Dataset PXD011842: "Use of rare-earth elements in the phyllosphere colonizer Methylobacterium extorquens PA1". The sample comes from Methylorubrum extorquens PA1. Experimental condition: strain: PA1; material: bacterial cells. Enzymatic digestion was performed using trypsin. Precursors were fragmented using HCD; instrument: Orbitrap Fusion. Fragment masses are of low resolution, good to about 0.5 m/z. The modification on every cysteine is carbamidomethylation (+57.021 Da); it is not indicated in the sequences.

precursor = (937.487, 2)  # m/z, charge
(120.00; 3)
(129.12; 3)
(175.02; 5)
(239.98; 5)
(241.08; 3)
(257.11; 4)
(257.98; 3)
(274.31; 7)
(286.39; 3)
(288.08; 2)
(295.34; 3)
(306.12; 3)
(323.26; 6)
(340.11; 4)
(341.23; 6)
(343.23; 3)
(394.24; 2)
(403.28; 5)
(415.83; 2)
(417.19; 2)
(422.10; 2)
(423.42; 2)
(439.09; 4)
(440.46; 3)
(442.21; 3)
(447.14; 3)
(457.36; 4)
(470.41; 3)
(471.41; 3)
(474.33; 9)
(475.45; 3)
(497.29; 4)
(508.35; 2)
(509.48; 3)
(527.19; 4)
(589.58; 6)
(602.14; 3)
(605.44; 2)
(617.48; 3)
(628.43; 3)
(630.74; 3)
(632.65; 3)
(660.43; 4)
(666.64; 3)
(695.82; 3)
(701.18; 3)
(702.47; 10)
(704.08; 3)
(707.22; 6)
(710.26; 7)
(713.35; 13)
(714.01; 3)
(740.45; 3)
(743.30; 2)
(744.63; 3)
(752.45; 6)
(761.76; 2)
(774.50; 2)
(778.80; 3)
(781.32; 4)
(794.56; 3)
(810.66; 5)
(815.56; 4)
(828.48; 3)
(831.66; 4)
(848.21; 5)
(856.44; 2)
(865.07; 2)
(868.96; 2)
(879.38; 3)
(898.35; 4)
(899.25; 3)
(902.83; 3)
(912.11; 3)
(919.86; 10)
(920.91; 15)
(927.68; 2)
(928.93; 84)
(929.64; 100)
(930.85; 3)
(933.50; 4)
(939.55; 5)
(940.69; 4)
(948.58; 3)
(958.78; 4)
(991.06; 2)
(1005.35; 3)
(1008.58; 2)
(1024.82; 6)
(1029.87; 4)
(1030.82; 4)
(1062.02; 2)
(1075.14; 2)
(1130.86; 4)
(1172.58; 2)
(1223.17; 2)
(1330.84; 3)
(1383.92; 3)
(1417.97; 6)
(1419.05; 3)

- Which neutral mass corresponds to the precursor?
  1872.959 Da, obtained as 2 × (m/z − 1.00728).

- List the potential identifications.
    QQTVSEATAQKIDAEVR: very strong

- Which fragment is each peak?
  257.11 -> b2, 274.31 -> y2, 341.23 -> b3-NH3, 403.28 -> y3, 474.33 -> y4, 475.45 -> y4 isotope, 702.47 -> y6, 828.48 -> b8-NH3, 928.93 -> p-H2O++, 1172.58 -> b11, 1330.84 -> y12